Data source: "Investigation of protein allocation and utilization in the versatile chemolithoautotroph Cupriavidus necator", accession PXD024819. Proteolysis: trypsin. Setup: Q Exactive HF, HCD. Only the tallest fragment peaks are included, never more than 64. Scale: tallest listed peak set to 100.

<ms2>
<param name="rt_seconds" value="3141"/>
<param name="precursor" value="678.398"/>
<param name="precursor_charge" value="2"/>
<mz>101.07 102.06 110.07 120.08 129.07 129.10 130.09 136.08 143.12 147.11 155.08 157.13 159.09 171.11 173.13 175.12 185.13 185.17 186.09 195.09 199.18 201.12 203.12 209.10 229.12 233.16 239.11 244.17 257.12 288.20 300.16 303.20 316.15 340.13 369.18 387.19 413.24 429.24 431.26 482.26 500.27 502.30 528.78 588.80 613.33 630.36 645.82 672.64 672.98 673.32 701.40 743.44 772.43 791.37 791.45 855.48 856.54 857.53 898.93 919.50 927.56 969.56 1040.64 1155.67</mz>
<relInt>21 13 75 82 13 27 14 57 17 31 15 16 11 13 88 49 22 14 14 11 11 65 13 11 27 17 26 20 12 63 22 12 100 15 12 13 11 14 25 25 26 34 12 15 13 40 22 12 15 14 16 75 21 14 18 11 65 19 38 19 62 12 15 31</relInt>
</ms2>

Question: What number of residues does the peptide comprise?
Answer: Its length is 14 residues.

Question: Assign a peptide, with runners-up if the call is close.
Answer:
- SLDLALLQAGAGVK: 99%

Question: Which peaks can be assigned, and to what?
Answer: imm. Q 101.07 | internal AG 129.07 | y1-18 129.10 | y1-17 130.09 | y1 147.11 | internal LA-28 157.13 | a2 173.13 | internal LA 185.13 | internal GAG 186.09 | b2 201.12 | internal LD 229.12 | internal QAG 257.12 | internal DLA 300.16 | y3 303.20 | b3 316.15 | internal LDLA 413.24 | b4 429.24 | y5 431.26 | b5-18 482.26 | b5 500.27 | y6 502.30 | y7-17 613.33 | y7 630.36 | y8 743.44 | y10 927.56 | y11 1040.64 | y12 1155.67

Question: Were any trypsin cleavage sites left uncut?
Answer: No site was missed.

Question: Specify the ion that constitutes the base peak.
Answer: The ion at m/z 316.15 is b3, corresponding to the first 3 residues (SLD), charge 1+.

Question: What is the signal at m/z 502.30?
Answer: m/z: 502.30 | Ion: y6 | Description: the last 6 residues (AGAGVK), charge 1+

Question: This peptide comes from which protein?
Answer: ATP-dependent protease Clp, ATPase subunit (clpB2, Q0JYG4), residues 269 to 282.